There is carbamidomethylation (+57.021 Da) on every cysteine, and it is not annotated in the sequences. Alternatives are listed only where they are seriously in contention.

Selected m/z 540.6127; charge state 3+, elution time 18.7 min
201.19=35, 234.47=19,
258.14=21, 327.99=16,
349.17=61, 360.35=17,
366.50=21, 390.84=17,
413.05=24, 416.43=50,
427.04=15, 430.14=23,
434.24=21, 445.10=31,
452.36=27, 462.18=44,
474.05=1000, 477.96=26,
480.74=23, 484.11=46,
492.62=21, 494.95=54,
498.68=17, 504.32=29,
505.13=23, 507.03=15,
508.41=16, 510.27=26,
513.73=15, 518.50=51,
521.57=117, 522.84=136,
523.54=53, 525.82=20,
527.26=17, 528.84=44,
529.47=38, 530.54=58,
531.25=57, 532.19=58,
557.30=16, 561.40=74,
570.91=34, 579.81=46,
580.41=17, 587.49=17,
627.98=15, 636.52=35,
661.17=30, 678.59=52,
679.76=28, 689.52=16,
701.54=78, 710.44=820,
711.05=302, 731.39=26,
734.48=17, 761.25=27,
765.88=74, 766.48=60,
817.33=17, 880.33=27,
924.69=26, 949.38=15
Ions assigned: {"349.17": "y3 +SSR", "462.18": "y4 +L", "561.40": "y5 +V", "510.27": "y11^2", "710.44": "y14^2 +PM[Oxidation]R", "474.05": "y14^3", "201.19": "b2 +VT", "494.95": "b10^2", "636.52": "b13^2 +AVL", "521.57": "b11-H2O^2"}
Potential peptides:
#1 VTPM[Oxidation]RGGTDGAVLSSR (0.99)
Mods: oxidation on M4
Monoisotopic mass: 1618.8097 Da
Bonds covered: 6 of 15
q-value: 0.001
Source protein: Peptidase T, putative (Tb07.2F2.590, Q57VI4)
Protein positions: 342-357
Observed mass: 1618.816 Da

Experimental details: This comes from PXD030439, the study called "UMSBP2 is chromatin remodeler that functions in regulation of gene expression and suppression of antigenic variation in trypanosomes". The sample comes from Trypanosoma brucei. Conditions of this sample: material: cell lysate; treatment: affinity pull-down with TbUMSBP2 bait; extract: high-salt eluate, SDS-PAGE gel band, tryptic digest. enzyme=trypsin. The spectra come from LTQ Orbitrap, and fragmentation was by CID. Fragment m/z values are accurate only to about 0.5.